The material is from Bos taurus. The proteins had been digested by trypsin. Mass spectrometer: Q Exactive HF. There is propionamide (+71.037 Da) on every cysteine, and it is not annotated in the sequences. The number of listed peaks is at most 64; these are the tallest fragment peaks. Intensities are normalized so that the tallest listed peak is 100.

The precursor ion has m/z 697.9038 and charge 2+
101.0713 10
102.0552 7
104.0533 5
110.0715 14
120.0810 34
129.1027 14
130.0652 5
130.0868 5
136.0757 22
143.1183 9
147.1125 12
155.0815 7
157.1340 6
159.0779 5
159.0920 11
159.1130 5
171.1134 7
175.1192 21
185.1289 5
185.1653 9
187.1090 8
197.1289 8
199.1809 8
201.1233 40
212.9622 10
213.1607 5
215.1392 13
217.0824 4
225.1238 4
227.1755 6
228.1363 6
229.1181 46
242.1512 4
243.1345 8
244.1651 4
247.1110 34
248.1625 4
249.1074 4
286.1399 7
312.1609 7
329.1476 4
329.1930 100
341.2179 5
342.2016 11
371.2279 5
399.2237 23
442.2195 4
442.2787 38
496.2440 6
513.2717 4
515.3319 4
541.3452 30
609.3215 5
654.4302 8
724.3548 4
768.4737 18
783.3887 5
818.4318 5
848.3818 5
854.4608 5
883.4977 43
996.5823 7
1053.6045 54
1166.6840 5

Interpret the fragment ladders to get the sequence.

The precursor sits at m/z 697.9038 with charge 2+, so the neutral mass is 1393.793 Da.

y ladder, read from the C-terminal end, beginning with water plus a proton (19.018):
y1 175.1192: +156.1014 = R
y3 329.1930: +154.0738 = a gap that fits G + P (order open)
y4 442.2787: +113.0857 = L/I
y5 541.3452: +99.0665 = V
y6 654.4302: +113.0850 = L/I
y7 768.4737: +114.0435 = N
y8 883.4977: +115.0240 = D
y9 996.5823: +113.0846 = L/I
y10 1053.6045: +57.0222 = G
y11 1166.6840: +113.0795 = L/I
Step from the final y ion to the whole peptide (MH+): 228.12 = a gap that fits D + L/I, or E + V (order open)

b series, N-terminal end first, starting from the mass of a proton (1.007):
b2 229.1181: +228.1108 = a gap that fits D + L/I, or E + V, or M + P (order open)
b3 342.2016: +113.0835 = L/I
b4 399.2237: +57.0221 = G
b? 854.4608: +455.2371 = residues not identified by this step

That gives [228.1108 Da]LGLDNLVL[154.0738 Da]R; these steps do not settle the rest. Any L could be I.

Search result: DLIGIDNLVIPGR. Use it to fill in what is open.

The gap of 228.1108 is DL, calculated 228.111.
The gap of 154.0738 is PG, calculated 154.074.
Calculated mass 1393.793 Da; observed 1393.793 Da.

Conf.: very strong
Peak annotations: 143.1183 (int IG-28), 155.0815 (int PG), 171.1134 (int IG), 175.1192 (y1), 185.1653 (int LV-28), 199.1809 (int LI-28), 201.1233 (a2), 213.1607 (int LV), 227.1755 (int LI), 228.1363 (int NL), 229.1181 (b2), 286.1399 (int GID), 329.1930 (y3), 342.2016 (b3), 371.2279 (a4), 399.2237 (b4), 442.2787 (y4), 541.3452 (y5), 609.3215 (b6-18), 654.4302 (y6), 724.3548 (b7-17), 768.4737 (y7), 854.4608 (b8), 883.4977 (y8), 996.5823 (y9), 1053.6045 (y10), 1166.6840 (y11)